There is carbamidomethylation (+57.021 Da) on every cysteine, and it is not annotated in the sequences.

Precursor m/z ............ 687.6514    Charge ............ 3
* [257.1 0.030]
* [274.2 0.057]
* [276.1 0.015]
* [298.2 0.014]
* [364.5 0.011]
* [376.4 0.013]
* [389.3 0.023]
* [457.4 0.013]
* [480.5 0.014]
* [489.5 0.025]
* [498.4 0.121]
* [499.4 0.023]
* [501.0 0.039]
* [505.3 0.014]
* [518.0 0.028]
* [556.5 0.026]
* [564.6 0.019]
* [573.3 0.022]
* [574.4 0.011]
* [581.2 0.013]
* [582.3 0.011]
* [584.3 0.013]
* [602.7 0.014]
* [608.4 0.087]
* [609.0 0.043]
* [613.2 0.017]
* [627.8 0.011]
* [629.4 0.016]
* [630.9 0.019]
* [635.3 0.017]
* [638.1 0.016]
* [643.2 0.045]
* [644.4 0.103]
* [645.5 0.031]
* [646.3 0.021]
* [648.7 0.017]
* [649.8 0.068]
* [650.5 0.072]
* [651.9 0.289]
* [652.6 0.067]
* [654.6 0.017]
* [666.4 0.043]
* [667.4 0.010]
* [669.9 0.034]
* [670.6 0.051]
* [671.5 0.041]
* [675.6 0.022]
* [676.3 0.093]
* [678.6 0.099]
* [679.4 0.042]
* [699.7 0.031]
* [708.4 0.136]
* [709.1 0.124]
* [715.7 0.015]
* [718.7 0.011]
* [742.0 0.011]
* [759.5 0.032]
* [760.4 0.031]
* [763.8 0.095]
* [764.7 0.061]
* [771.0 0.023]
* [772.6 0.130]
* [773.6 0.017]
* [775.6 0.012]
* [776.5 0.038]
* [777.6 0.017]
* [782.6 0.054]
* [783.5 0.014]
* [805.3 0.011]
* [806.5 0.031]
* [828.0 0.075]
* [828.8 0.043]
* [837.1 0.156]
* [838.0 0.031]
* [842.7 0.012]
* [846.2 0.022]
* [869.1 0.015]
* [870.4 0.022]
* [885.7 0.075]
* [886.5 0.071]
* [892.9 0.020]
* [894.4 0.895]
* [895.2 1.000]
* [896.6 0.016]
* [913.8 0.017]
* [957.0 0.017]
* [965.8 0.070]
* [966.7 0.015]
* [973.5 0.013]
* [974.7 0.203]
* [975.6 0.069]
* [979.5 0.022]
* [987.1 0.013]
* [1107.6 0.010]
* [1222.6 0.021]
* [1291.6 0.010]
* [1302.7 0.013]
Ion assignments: [(498.4, "y4"), (776.5, "y6"), (501.0, "y8++"), (608.4, "y10++"), (651.9, "y11++"), (708.4, "y12++"), (772.6, "y13++"), (837.1, "y14++"), (894.4, "y15++"), (974.7, "y16++"), (274.2, "b2"), (389.3, "b3"), (846.2, "b7"), (782.6, "b13++"), (644.4, "y16-H2O+++ or y16-NH3+++"), (763.8, "y13-NH3++ or y13-H2O++"), (499.4, "y4 13C"), (777.6, "y6 13C")]
Peptide: LCDEQLSSQSHYDFGLR(+6.02)
Match probability: 0.99
Formula: C81[13C]6H131N25O31S
Mass error: -2.0 ppm
Explained intensity: 43%
Bonds covered: 10 of 16
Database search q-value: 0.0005
Protein: Cytoplasmic dynein 1 heavy chain 1 (Dync1h1, Q9JHU4)
Protein positions: 2073-2089
Stretches of unproven order: S8-Q9, S10-H11, Y12-D13, F14-R17

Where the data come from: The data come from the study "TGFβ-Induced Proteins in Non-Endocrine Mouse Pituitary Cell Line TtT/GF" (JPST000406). The origin of the sample is Mus musculus. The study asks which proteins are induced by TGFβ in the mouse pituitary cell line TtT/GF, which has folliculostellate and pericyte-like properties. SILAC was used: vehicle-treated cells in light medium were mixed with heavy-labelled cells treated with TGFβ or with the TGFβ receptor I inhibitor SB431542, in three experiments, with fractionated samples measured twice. The protein sample was treated with trypsin for digestion. For these measurements the instrument was LTQ Orbitrap. Fragment masses are of low resolution, good to about 0.5 m/z.